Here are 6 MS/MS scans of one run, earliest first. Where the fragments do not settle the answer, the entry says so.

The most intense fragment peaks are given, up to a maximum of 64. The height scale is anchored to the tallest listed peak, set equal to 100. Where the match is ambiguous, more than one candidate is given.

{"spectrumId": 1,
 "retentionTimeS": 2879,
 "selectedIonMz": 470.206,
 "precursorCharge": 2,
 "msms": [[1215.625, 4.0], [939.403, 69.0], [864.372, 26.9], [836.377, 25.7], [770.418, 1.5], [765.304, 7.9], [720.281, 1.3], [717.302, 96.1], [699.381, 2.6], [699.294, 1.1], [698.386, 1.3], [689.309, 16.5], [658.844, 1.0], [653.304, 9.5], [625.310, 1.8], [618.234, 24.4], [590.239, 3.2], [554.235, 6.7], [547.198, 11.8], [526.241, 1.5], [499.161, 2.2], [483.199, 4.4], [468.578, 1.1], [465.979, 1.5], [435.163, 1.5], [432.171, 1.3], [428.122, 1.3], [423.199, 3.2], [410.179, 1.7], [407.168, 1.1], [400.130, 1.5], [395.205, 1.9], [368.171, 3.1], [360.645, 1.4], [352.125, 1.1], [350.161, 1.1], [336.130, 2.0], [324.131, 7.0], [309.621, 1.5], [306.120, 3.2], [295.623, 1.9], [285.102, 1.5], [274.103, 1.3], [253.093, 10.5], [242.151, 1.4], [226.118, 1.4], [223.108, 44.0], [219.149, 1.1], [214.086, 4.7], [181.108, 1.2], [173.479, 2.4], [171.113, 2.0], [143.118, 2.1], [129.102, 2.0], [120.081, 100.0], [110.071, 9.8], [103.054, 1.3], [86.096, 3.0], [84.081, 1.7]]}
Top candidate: FM[+15.9949]HDAVFG (85%)
Mods: oxidation on M2 | Monoisotopic mass: 938.3956 Da | Backbone bonds with an ion: 5 of 7 | Source protein: YTH domain-containing family protein 1 (YTHDF1, Q9BYJ9) | Species: Homo sapiens
Labelled peaks:
immonium H: 110.071
immonium F: 120.081
AV-CO internal: 143.118
AV internal: 171.113
y2: 223.108
HD internal: 253.093
b4++: 274.103
M[+15.9949]H internal: 285.102
b5++: 309.621
HDA internal: 324.131
b3-CH4SO: 368.171
M[+15.9949]HD internal: 400.130
HDAV internal: 423.199
b3: 432.171
b4-CH4SO: 483.199
b4: 547.198
b5-CH4SO: 554.235
a5: 590.239
b5: 618.234
b6-CH4SO: 653.304
a6: 689.309
b6-H2O: 699.294
b6: 717.302
a7: 836.377
b7: 864.372
prec: 939.403

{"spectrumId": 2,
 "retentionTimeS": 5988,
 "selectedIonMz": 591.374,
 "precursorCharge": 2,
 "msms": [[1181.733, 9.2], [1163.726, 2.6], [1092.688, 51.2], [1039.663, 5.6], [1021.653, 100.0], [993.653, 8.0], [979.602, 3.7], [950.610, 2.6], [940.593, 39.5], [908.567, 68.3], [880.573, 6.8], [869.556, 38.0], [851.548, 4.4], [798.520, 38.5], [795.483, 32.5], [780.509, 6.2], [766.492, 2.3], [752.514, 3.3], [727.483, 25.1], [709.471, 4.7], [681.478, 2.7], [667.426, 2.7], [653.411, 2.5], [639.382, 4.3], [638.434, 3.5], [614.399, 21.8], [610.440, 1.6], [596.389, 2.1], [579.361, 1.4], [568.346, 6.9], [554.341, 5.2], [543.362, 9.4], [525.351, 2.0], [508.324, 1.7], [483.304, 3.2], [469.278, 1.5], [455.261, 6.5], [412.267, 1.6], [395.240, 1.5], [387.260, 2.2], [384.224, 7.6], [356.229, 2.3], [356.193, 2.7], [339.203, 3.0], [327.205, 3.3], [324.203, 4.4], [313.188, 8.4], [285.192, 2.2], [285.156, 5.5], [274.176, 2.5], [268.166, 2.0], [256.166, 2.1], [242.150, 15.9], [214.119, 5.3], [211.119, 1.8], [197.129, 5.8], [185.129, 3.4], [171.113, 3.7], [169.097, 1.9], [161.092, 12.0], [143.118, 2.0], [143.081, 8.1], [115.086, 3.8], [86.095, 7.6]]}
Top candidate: NLVGALRALAAI (90%); else NVLGALRALAAI (5%)
The order of two neighbouring residues is in doubt.
Mods: none | Monoisotopic mass: 1180.7292 Da | Backbone bonds with an ion: 7 of 11 | Source protein: Transmembrane protein 53 (TMEM53, Q6P2H8) | Species: Homo sapiens
Labelled peaks, assuming the first:
immonium L/I: 86.095
y2-H2O: 185.129
y3-H2O: 256.166
y3: 274.176
b3: 327.205
a4: 356.229
b4: 384.224
y4: 387.260
ALRA internal: 412.267
b5: 455.261
b6: 568.346
y6: 614.399
y7: 727.483
b8: 795.483
y8: 798.520
a9: 880.573
b9: 908.567
b10: 979.602
prec: 1181.733
Further peaks fit a co-eluting peptide: AAVAAALARLLAA, 2+, precursor 591.37. Ions: b2 143.081, y2 161.092, b3 242.150, b4 313.188, y5 543.362, b8 639.382, y9 869.556, y10 940.593, b11 1021.653, y11 1039.663, b12 1092.688

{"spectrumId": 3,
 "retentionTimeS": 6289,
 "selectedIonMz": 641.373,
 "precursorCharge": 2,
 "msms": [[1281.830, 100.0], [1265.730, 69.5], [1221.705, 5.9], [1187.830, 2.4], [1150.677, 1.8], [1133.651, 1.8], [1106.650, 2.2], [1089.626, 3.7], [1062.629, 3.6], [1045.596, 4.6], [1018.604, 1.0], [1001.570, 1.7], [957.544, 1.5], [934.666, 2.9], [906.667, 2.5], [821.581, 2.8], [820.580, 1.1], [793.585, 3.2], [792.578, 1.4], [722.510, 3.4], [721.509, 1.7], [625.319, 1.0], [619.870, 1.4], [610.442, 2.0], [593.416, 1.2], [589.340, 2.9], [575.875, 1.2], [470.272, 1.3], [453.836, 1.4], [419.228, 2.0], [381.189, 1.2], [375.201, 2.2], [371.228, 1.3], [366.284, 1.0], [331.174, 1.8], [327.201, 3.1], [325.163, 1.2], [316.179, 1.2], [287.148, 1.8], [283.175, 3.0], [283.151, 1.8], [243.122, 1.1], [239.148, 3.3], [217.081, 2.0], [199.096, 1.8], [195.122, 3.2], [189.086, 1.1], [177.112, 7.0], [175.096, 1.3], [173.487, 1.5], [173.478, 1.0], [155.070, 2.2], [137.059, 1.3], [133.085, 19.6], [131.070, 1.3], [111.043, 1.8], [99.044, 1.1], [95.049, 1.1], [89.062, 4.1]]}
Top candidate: unknown

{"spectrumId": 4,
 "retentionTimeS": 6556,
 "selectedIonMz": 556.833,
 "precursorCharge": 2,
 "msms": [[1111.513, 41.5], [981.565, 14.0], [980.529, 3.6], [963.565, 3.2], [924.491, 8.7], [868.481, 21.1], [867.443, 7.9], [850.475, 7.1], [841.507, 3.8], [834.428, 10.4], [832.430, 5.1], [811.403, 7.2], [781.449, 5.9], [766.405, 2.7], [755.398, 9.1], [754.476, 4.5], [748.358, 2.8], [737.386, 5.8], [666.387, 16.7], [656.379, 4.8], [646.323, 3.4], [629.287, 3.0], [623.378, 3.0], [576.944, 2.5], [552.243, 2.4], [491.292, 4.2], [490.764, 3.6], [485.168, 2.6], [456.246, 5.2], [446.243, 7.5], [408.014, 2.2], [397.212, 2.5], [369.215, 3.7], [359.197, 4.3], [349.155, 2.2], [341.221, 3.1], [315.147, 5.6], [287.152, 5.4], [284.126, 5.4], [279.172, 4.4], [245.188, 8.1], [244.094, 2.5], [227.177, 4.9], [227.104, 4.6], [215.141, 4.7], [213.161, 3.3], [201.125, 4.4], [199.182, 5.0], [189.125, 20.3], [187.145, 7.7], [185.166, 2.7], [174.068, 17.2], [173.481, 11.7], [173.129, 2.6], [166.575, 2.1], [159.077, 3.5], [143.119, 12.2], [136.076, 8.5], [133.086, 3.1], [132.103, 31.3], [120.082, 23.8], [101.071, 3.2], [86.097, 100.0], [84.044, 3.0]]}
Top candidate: ASLSPEGLLII (98%)
Mods: none | Monoisotopic mass: 1111.6489 Da | Backbone bonds with an ion: 7 of 10 | Source protein: Heat shock protein beta-8 (HSPB8, Q9UJY1) | Species: Homo sapiens
Labelled peaks:
immonium E-H2O: 84.044
immonium L/I: 86.097
y1: 132.103
b2: 159.077
SL-CO internal: 173.129
SL internal: 201.125
PE internal: 227.104
y2-H2O: 227.177
y2: 245.188
PEG internal: 284.126
b4: 359.197
PEGL internal: 397.212
b5: 456.246
PEGLLI internal: 623.378
b8-H2O: 737.386
y7: 754.476
b8: 755.398
y8: 841.507
b9-H2O: 850.475
b9: 868.481
b10-H2O: 963.565
b10: 981.565

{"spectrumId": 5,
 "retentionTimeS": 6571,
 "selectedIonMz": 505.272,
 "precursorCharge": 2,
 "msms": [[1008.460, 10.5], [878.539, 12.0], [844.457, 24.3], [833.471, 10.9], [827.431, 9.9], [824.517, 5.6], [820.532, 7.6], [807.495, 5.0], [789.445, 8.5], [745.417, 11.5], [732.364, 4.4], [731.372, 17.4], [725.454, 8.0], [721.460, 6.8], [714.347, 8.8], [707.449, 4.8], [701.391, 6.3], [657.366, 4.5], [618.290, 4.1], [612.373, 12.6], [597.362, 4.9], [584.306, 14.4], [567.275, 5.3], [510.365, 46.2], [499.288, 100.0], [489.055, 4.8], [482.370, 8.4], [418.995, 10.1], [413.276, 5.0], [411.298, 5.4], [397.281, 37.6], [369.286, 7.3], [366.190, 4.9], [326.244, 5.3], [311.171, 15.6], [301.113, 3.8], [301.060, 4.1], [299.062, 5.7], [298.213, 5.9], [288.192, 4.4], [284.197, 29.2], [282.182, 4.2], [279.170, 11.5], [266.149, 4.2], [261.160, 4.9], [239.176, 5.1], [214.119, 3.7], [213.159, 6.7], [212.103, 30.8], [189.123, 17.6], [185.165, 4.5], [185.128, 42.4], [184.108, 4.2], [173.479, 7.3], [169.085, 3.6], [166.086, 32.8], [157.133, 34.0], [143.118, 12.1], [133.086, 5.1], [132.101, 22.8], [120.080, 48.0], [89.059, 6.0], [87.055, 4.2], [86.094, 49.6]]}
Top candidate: AIADNVFLF (75%)
Labelled peaks:
immonium L/I: 86.094
immonium N: 87.055
immonium F: 120.080
a2: 157.133
y1: 166.086
b2: 185.128
y2-H2O: 261.160
y2: 279.170
ADN internal: 301.113
b6-NH3: 567.275
b6: 584.306
b7-NH3: 714.347
b7: 731.372
b8-NH3: 827.431
b8: 844.457
Further peaks fit a co-eluting peptide: ALVLLPNVGL, 2+, precursor 504.83. Ions: y1 132.101, y2 189.123, b3 284.197, y3 288.192, b4 397.281, y5 499.288, b5 510.365, y6 612.373, b7 721.460, y7 725.454, b8 820.532

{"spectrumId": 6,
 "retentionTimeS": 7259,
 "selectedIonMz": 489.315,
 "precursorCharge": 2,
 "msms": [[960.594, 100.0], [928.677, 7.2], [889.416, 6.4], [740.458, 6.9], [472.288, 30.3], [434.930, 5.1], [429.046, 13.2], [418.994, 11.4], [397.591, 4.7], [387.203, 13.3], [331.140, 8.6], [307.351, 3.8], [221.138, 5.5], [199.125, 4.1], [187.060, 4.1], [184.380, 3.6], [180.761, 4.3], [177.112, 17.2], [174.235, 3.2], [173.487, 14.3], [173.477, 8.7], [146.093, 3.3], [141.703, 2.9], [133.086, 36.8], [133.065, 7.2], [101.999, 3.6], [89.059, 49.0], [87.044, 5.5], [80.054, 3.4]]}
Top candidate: unknown

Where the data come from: The sample originates from Homo sapiens. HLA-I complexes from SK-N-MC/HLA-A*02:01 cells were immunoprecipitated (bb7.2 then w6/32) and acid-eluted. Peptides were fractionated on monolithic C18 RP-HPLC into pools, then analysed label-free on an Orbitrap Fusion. Experimental condition: run type: fraction series; strain: SK-N-MC expressing HLA-A*02:01; material: cells; health: Ewing sarcoma; treatment: untreated; extract: HLA class I peptides (bb7.2 immunoprecipitation); fraction: 1. The peptides were not produced by a protease digestion step. The experiment used Orbitrap Fusion as its mass spectrometer.